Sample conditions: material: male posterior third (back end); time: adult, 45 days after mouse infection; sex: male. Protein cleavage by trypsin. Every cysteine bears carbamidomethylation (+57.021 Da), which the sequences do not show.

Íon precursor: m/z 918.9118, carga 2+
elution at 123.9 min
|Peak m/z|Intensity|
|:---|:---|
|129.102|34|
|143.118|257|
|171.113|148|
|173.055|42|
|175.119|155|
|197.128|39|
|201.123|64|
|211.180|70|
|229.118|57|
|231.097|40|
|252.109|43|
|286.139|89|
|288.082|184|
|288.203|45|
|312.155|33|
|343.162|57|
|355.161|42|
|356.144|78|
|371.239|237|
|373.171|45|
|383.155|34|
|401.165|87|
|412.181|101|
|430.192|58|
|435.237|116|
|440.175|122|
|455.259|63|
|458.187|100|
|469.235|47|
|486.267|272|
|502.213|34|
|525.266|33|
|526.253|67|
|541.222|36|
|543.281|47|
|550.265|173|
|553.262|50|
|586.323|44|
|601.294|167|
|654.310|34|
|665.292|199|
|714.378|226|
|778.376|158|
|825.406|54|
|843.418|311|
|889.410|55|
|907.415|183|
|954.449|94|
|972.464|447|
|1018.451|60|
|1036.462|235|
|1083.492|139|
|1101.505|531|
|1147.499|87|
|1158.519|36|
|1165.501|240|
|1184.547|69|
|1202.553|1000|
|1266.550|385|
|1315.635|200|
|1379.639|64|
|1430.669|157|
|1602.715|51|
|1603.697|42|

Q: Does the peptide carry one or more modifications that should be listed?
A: Yes, it is modified: oxidation on M14.

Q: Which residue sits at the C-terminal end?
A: R, arginine.

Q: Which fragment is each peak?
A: {"143.118": "a2", "171.113": "b2", "175.119": "y1", "286.139": "int. LGD", "288.082": "int. GDD", "288.203": "y2", "343.162": "b4", "371.239": "y3-64", "401.165": "int. LGDD", "430.192": "a5", "435.237": "y3", "440.175": "b5-18", "458.187": "b5", "486.267": "y4-64", "550.265": "y4", "553.262": "b6-18", "601.294": "y5-64", "654.310": "b7-18", "665.292": "y5", "714.378": "y6-64", "778.376": "y6", "843.418": "y7-64", "889.410": "y7-18", "907.415": "y7", "972.464": "y8-64", "1018.451": "y8-18", "1036.462": "y8", "1101.505": "y9-64", "1147.499": "y9-18", "1165.501": "y9", "1202.553": "y10-64", "1266.550": "y10", "1315.635": "y11-64", "1379.639": "y11", "1430.669": "y12-64", "1602.715": "y14-64"}

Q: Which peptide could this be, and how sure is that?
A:
1. GLGDDLTEEEIDDM[Oxidation]IR - 0.99

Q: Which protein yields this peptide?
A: 20 kDa calcium-binding protein (SM20, P15845), residues 117 to 132 (shared; other genes: 2).

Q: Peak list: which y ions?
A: y1, y2, y3, y4, y5, y6, y7, y8, y9, y10 and y11.